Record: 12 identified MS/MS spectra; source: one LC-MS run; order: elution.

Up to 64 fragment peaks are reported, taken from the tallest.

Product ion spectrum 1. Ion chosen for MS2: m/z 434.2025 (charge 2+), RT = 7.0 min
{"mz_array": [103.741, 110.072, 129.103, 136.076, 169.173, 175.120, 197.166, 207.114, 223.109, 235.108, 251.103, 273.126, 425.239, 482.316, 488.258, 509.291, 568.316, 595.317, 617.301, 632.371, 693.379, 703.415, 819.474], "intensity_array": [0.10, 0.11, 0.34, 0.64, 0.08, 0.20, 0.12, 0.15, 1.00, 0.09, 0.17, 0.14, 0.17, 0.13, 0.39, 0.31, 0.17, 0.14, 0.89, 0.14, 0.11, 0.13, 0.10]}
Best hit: SYEANQR
Probability correct: 90%
Modifications: none
Molecular formula: C35H54N12O14
Neutral mass: 866.390 Da
Interpreted peaks:
immonium Y	136.08
y1+	175.12
a2+	223.11
b2+	251.10
y4+	488.26
y5+	617.30

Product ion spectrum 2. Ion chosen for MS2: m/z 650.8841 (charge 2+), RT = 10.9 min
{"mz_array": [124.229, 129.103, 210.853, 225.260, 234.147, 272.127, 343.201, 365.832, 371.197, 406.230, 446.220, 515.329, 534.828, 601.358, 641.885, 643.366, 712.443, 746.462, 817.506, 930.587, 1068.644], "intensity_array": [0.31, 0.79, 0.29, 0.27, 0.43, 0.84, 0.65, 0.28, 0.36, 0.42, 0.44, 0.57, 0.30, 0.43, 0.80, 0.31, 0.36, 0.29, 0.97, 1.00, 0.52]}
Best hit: VGDVIAVREKSK
Probability correct: 90%
Modifications: none
Molecular formula: C56H101N17O18
Neutral mass: 1299.754 Da
Interpreted peaks:
a2+	129.10
y2+	234.15
b3+	272.13
a4+	343.20
b4+	371.20
y9++	515.33
y11++	601.36
prec-H2O++	641.89
y6+	746.46
y7+	817.51
y8+	930.59

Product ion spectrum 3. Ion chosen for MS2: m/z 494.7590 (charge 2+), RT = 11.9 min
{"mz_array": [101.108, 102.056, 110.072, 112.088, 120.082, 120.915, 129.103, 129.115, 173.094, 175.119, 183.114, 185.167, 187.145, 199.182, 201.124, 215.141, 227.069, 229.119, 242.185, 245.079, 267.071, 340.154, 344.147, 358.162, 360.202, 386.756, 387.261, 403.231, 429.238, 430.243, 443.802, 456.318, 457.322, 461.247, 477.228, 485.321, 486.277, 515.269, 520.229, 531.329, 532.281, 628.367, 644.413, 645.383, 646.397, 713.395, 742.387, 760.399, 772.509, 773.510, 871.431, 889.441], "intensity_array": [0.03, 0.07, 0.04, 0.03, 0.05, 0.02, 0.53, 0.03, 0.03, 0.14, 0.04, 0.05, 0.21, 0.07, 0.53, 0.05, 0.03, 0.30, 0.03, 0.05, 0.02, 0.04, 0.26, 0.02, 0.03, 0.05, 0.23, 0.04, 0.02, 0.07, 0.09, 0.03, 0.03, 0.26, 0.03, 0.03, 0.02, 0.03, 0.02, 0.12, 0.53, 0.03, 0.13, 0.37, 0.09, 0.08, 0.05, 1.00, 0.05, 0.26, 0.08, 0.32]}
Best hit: VEDLATNAR
Probability correct: 99%
Modifications: none
Molecular formula: C40H69N13O16
Neutral mass: 987.503 Da
Interpreted peaks:
immonium E	102.06
immonium R-NH3	112.09
immonium R	129.12
internal AT	173.09
y1+	175.12
a2+	201.12
internal ED-H2O	227.07
b2+	229.12
internal ED	245.08
internal EDL-H2O	340.15
b3+	344.15
internal EDL	358.16
y3+	360.20
y4+	461.25
y5+	532.28
y7-H2O+	742.39
y7+	760.40
y8-H2O+	871.43
y8+	889.44
Looks chimeric with: TLKIKVER, charge 2, m/z 493.82; its peaks: b2+ 215.14, y3+ 403.23, b4+ 456.32, y4+ 531.33, y5+ 644.41, y6+ 772.51

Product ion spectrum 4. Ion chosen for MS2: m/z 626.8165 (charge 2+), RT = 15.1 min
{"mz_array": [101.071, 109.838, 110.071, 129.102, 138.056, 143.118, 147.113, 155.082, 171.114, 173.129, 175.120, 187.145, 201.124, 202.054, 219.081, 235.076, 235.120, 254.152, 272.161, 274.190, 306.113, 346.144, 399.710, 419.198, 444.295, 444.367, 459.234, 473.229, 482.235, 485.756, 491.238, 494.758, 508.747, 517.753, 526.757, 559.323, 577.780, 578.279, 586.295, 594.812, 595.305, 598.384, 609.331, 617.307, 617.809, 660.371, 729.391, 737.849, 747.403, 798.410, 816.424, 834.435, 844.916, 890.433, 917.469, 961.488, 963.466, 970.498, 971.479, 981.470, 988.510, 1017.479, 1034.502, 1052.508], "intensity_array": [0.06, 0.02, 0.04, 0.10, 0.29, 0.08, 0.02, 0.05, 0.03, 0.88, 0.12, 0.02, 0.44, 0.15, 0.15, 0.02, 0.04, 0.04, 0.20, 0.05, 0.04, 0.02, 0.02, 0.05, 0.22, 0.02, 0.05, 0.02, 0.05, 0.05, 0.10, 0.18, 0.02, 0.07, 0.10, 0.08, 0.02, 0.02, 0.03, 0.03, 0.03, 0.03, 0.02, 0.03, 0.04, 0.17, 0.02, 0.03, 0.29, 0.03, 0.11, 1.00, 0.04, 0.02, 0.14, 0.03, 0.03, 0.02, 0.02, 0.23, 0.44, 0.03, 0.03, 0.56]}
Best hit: TVAM[+15.9949]SSTDGLVR
Probability correct: 99%
Modifications: oxidation on M4
Molecular formula: C50H89N15O20S
Neutral mass: 1251.618 Da
Interpreted peaks:
internal VA-CO	143.12
internal VA	171.11
a2+	173.13
y1+	175.12
b2+	201.12
internal AM[+15.9949]	219.08
internal M[+15.9949]S	235.08
b3-H2O+	254.15
b3+	272.16
y2+	274.19
internal AM[+15.9949]S	306.11
b4+	419.20
y4+	444.30
y9-H2O++	482.24
y9++	491.24
y10-CH4SO++	494.76
y10-H2O++	517.75
y10++	526.76
y5+	559.32
prec-H2O++	617.81
y6+	660.37
y7-H2O+	729.39
y7+	747.40
y8-H2O+	816.42
y8+	834.44
y9-CH4SO+	917.47
y9-H2O+	963.47
y9+	981.47
y10-CH4SO+	988.51
y10-H2O+	1034.50
y10+	1052.51

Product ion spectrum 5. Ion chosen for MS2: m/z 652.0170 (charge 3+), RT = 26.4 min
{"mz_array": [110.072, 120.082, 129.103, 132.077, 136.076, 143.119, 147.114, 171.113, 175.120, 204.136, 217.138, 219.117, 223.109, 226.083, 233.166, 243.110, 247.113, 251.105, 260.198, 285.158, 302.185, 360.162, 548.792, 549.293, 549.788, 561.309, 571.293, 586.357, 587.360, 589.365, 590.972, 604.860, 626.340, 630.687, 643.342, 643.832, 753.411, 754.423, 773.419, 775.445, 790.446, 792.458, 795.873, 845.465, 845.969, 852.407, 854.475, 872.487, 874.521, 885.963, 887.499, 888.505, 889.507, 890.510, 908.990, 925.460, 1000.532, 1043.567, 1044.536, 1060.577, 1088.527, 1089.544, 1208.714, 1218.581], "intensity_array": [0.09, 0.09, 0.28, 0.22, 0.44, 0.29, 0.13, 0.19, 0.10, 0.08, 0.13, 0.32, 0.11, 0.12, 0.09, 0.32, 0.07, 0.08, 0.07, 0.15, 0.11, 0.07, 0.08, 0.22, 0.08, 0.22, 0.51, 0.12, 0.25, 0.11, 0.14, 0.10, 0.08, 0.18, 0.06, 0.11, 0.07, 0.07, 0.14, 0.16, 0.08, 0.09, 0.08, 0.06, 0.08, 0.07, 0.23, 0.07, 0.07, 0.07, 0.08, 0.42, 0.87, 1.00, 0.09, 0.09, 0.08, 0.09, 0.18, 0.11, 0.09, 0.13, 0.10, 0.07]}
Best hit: M[+15.9949]VEQELPKYFKVGEIK
Probability correct: 90%
Modifications: oxidation on M1
Molecular formula: C90H144N20O26S
Neutral mass: 1953.029 Da
Interpreted peaks:
immonium F	120.08
y1-H2O+	129.10
immonium Y	136.08
y1+	147.11
a2+	219.12
b2+	247.11
y2+	260.20
y10++	604.86
prec-CH4SO+++	630.69
y14-H2O++	845.47
y14-NH3++	845.97
y14++	854.48
y10+	1208.71

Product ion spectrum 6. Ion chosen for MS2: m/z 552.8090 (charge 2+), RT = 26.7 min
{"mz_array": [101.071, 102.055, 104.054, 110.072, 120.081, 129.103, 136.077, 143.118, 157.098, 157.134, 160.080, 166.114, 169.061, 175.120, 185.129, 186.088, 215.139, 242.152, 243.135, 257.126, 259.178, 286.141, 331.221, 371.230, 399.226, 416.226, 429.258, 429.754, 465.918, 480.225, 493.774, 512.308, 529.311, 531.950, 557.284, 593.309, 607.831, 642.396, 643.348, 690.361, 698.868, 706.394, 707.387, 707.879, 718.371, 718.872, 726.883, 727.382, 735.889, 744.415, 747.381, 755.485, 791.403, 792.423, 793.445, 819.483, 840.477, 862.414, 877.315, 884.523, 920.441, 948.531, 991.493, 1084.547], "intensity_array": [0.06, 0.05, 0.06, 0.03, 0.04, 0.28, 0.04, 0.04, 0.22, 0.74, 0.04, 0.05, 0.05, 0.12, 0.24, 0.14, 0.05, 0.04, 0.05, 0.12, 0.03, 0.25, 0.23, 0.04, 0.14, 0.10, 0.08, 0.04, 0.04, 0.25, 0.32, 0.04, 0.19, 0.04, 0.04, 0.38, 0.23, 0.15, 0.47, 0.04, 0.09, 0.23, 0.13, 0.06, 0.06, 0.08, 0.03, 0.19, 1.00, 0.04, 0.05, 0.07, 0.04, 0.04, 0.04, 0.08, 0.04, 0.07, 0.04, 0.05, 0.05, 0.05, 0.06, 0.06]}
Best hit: GVELIIGM[+15.9949]TR
Probability correct: 99%
Modifications: oxidation on M8
Molecular formula: C47H85N13O15S
Neutral mass: 1103.603 Da
Interpreted peaks:
immonium E	102.06
immonium M	104.05
a2+	129.10
b2+	157.10
y1+	175.12
b3+	286.14
a4+	371.23
b4+	399.23
y4-CH4SO+	416.23
y4+	480.23
b5+	512.31
y5-CH4SO+	529.31
y5+	593.31
y6-CH4SO+	642.40
y6+	706.39
y7-CH4SO+	755.49
y7+	819.48
y8-CH4SO+	884.52
Looks chimeric with: GAIDGWVETR, charge 2, m/z 552.28; its peaks: b3+ 242.15, y5+ 690.36, y6+ 747.38, y7+ 862.41

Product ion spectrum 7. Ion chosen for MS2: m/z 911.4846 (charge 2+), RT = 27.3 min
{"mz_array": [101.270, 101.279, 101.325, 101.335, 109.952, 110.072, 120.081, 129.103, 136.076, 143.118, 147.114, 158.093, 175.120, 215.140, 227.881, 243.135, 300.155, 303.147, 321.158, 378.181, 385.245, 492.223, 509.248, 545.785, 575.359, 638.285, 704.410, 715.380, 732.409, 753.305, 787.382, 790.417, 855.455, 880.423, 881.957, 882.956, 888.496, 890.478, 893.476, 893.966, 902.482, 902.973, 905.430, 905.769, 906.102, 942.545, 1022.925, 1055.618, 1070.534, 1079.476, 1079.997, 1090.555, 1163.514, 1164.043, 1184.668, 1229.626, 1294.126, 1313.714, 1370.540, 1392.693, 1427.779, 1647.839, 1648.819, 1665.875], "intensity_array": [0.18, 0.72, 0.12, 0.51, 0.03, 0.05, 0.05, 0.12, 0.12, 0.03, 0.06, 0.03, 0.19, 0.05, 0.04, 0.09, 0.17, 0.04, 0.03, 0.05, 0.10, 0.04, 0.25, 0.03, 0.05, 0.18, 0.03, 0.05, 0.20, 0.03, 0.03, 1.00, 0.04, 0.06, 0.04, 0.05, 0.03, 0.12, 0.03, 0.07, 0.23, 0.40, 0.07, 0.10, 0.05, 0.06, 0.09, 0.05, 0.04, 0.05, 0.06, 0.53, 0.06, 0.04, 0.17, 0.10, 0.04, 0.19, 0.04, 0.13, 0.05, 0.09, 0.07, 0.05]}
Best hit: IEGIYRPILEENGYR
Probability correct: 99%
Modifications: none
Molecular formula: C82H128N22O25
Neutral mass: 1820.955 Da
Interpreted peaks:
immonium Y	136.08
y1-NH3+	158.09
y1+	175.12
a2+	215.14
b2+	243.14
b3+	300.16
y2-NH3+	321.16
y3-NH3+	378.18
y4-NH3+	492.22
y4+	509.25
y9++	545.79
y5+	638.29
a6+	704.41
b6-NH3+	715.38
b6+	732.41
y13++	790.42
y7+	880.42
prec-H2O++	902.48
prec-NH3++	902.97
b8+	942.55
b9+	1055.62
y9+	1090.56
b10+	1184.67
y10-NH3+	1229.63
b11+	1313.71
y11-NH3+	1392.69
b12+	1427.78
b14+	1647.84

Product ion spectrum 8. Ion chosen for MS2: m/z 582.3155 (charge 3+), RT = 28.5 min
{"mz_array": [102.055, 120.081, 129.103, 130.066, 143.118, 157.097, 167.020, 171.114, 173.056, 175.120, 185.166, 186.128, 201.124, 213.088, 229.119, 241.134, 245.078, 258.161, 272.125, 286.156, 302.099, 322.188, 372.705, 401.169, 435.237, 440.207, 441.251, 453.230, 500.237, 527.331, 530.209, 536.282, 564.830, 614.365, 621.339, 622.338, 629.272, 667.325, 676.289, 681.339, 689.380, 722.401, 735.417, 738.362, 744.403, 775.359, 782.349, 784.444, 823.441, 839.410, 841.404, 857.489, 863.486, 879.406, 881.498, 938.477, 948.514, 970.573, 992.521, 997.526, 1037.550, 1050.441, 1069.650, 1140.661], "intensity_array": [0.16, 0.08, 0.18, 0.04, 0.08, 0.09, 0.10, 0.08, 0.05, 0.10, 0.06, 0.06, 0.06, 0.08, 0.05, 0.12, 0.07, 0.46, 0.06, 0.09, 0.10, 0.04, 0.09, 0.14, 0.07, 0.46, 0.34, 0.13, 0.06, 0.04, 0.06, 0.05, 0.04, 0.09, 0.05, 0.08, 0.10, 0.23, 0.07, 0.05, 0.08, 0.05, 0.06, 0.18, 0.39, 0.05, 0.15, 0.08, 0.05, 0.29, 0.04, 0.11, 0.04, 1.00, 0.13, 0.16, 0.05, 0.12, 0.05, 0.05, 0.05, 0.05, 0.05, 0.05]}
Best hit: VGGDEFAVILPQTDRK
Probability correct: 90%
Modifications: none
Molecular formula: C77H125N21O25
Neutral mass: 1743.925 Da
Interpreted peaks:
immonium E	102.06
immonium F	120.08
a2+	129.10
b2+	157.10
y6++	372.71
b7+	676.29
y6+	744.40
b8+	775.36
y15++	823.44
y7+	857.49
y8+	970.57
y9+	1069.65
y10+	1140.66

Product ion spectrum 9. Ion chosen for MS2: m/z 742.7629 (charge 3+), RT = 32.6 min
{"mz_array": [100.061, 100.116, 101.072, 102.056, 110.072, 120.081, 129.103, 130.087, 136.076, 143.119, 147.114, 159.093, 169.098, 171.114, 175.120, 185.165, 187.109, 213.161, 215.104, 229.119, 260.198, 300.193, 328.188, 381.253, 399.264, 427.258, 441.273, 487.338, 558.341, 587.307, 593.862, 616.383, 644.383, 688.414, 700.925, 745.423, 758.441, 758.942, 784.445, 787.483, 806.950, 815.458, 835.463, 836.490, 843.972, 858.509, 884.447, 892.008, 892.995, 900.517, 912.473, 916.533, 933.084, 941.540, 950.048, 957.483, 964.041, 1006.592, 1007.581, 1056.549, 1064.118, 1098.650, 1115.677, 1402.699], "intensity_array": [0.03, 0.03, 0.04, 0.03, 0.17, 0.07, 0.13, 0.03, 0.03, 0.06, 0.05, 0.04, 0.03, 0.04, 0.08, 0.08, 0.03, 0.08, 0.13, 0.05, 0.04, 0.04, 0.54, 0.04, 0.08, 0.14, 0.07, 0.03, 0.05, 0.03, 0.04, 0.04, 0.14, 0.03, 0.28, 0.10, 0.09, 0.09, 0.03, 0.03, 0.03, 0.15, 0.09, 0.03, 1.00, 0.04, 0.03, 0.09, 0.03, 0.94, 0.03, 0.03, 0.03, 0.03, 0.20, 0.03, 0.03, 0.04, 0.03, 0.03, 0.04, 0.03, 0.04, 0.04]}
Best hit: VDLVLGNDITAPVAIKEFRR
Probability correct: 99%
Modifications: none
Molecular formula: C100H168N28O29
Neutral mass: 2225.267 Da
Interpreted peaks:
immonium E	102.06
immonium F	120.08
internal LG-CO	143.12
internal AP	169.10
internal LG	171.11
y1+	175.12
internal LV-CO	185.17
a2+	187.11
internal LV	213.16
b2+	215.10
internal DL	229.12
a3+	300.19
b3+	328.19
internal PVAI	381.25
a4+	399.26
b4+	427.26
internal DLVL	441.27
y9++	558.34
y10++	593.86
y11++	644.38
y12++	700.93
y13++	758.44
y13++ 13C	758.94
y14-NH3++	806.95
y14++	815.46
y15-NH3++	835.46
y15++	843.97
y16-NH3++	892.01
y16++	900.52
y17-NH3++	941.54
y17++	950.05
y18++	1006.59
y9-NH3+	1098.65
y9+	1115.68

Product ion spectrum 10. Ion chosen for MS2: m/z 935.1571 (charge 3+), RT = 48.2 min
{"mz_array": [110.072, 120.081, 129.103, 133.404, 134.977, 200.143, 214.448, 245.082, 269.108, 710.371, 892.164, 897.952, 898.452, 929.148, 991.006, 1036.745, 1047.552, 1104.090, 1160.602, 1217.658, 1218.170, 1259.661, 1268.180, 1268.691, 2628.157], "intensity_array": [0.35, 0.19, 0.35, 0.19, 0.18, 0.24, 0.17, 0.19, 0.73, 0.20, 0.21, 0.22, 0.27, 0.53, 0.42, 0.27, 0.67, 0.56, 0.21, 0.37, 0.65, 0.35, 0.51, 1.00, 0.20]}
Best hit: MHTNLLLSVPVRYWQDFQDTLAR
Probability correct: 90%
Modifications: none
Molecular formula: C127H195N35O35S
Neutral mass: 2802.449 Da
Interpreted peaks:
immonium H	110.07
immonium F	120.08
b2+	269.11
b6+	710.37
y14++	897.95
y14++ 13C	898.45
prec-H2O+++	929.15
y16++	991.01
y17++	1047.55
y18++	1104.09
y20++	1217.66
y20++ 13C	1218.17
y21-NH3++	1259.66
y21++	1268.18
y21++ 13C	1268.69

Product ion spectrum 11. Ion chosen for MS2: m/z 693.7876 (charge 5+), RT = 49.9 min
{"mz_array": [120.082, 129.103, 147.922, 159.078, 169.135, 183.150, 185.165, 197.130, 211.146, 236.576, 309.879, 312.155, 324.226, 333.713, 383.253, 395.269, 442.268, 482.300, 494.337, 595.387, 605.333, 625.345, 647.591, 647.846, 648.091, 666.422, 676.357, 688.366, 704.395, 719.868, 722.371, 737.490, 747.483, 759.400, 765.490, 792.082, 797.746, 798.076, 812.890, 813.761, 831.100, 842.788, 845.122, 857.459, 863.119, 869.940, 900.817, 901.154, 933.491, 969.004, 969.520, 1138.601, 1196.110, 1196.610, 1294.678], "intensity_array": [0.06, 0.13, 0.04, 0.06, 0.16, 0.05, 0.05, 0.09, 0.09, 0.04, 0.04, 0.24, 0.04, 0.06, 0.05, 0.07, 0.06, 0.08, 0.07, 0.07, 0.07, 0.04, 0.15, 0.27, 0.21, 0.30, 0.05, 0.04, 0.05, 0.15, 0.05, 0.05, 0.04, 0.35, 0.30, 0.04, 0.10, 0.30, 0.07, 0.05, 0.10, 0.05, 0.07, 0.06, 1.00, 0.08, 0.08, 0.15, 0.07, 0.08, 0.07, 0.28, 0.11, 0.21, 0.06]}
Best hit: TGLPLLAVLPVDPELAKLADAGRIEDYEGTSLK
Probability correct: 90%
Modifications: none
Molecular formula: C156H258N38O50
Neutral mass: 3463.902 Da
Interpreted peaks:
y1-H2O+	129.10
b2+	159.08
internal PV-CO	169.14
internal LP-CO	183.15
internal PV	197.13
internal LP	211.15
internal PVD	312.16
internal PLLA	395.27
internal ELAK	442.27
b5+	482.30
internal PLLAV	494.34
b6+	595.39
b7+	666.42
y13++	719.87
b8-H2O+	747.48
y21+++	759.40
b8+	765.49
y22+++	797.75
y15++	812.89
y24+++	863.12
y25+++	900.82
y25+++ 13C	901.15
y17++	933.49
y18++	969.00
y21++	1138.60
y22++	1196.11
y22++ 13C	1196.61

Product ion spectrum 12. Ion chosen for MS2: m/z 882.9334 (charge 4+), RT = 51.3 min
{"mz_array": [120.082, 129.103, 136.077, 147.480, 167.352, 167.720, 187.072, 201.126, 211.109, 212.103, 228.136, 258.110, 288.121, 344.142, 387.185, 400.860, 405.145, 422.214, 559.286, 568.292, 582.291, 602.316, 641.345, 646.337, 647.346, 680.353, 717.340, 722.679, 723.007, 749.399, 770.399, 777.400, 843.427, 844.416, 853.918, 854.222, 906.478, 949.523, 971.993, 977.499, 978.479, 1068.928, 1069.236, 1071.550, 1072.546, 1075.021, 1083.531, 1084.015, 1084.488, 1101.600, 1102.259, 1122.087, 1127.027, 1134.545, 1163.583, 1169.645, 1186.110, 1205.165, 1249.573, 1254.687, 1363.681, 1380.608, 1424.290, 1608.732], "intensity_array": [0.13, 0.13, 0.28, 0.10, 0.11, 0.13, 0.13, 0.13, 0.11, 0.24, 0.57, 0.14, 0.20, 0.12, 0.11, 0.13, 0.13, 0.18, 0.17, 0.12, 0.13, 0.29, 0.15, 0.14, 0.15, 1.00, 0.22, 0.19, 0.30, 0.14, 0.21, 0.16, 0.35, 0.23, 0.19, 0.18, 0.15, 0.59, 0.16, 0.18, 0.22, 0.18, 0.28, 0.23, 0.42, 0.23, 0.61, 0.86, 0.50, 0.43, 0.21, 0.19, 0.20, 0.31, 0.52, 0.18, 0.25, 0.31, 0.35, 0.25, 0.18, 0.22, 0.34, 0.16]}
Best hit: TGEVMKFLAGEISPNTFVNIMDQYYPAHEAR
Probability correct: 90%
Modifications: none
Molecular formula: C158H238N40O48S2
Neutral mass: 3527.704 Da
Interpreted peaks:
immonium F	120.08
immonium Y	136.08
internal AGE	258.11
b3+	288.12
b4+	387.19
y7++	422.21
b11++	582.29
b6+	646.34
y6+	680.35
y18+++	722.68
y18+++ 13C	723.01
y7+	843.43
y14++	853.92
b8+	906.48
a9+	949.52
b9+	977.50
y18-NH3++	1075.02
y18++	1083.53
y19++	1127.03
y9+	1134.55
b11+	1163.58
y10+	1249.57
b13+	1363.68
y11+	1380.61

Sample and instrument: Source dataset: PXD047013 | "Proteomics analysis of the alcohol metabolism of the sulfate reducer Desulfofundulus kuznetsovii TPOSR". The sample under study is from Desulfofundulus sp. TPOSR. Sample conditions: strain: TPOSR (DSM 110707); genome: GCF_011393055.1; material: cells; treatment: lactate (20 mM) as electron donor; time: mid-exponential phase. Digest: trypsin. The peptide ions were fragmented by HCD; the mass spectrometer was Orbitrap Exploris 480.